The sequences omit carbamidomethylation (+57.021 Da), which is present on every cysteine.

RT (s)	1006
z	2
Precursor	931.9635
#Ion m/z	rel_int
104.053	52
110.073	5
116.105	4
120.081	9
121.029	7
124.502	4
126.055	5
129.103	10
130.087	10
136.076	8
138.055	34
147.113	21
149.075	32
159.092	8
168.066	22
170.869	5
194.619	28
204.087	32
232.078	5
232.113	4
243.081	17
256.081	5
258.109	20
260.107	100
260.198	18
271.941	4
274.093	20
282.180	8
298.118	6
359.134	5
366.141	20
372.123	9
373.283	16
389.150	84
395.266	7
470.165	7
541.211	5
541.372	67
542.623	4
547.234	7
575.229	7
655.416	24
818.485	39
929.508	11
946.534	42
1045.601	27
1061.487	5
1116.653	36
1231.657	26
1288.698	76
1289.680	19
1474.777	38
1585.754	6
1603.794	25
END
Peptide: MQEWGDAVQYNPAIIK - near certain
PTMs: none
Calculated monoisotopic mass: 1861.9033 Da
Mass error: +4.9 ppm
Bonds covered: 13 of 15
From protein: Complement component C8 beta chain (C8B, P07358)
Taxon: Homo sapiens
Observed mass: 1861.912 Da
Order not fixed by the main ion series: M1-Q2, P12-A13
Matched peaks:
| m/z | ion |
|---|---|
| 147.113 | y1 |
| 260.198 | y2 |
| 373.283 | y3 |
| 541.372 | y5 |
| 655.416 | y6 |
| 818.485 | y7 |
| 946.534 | y8 |
| 1045.601 | y9 |
| 1116.653 | y10 |
| 1231.657 | y11 |
| 1288.698 | y12 |
| 1474.777 | y13 |
| 1603.794 | y14 |
| 260.107 | b2 |
| 389.150 | b3 |
| 575.229 | b4 |
| 129.103 | y1-H2O |
| 130.087 | y1-NH3 |
| 929.508 | y8-NH3 |
| 243.081 | b2-NH3 |
| 372.123 | b3-NH3 |
| 232.113 | a2 |
| 547.234 | a4 |
| 258.109 | int(QE) |
| 282.180 | int(PAI) |
| 359.134 | int(WGD) |
| 395.266 | int(PAII) |
| 104.053 | immonium M |
| 136.076 | immonium Y |
| 159.092 | immonium W |

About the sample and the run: This sample is of Homo sapiens origin. Sample conditions: material: serum. Spectra were acquired by HCD fragmentation.